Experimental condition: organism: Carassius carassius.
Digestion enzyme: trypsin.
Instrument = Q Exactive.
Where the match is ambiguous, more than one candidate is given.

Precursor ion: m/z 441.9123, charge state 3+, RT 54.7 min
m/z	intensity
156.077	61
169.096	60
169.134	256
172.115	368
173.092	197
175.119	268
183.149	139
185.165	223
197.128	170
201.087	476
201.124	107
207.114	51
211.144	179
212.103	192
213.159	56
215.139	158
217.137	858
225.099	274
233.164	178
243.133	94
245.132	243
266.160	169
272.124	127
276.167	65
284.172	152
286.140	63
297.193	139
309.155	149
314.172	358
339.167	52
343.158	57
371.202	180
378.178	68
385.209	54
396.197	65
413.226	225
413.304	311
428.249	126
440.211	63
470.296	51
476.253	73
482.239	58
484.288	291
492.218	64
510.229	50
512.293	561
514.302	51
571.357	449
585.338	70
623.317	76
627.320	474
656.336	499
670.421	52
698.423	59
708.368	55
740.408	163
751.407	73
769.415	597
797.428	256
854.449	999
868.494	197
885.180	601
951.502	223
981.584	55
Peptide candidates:
1. AAAELVLGDISHK (confident)
Formula: C58H98N16O19
Error: -3.3 ppm
Matched intensity: 18%
Bond coverage: 7 of 12
Measured neutral mass: 1322.715 Da
Annotated peaks:
y2-H2O: 266.160
y2: 284.172
b4: 343.158
y3: 371.202
y7^2: 385.209
y4: 484.288
y6: 656.336
y7-H2O: 751.407
y7: 769.415
y8: 868.494
y9: 981.584
Probable second peptide in the scan: MLMPGGIDVHTR (3+), giving y1 175.119, b2 245.132, y2 276.167, y3 413.226, y4 512.293, y5 627.320, y6 740.408, y7 797.428, y8 854.449, y9 951.502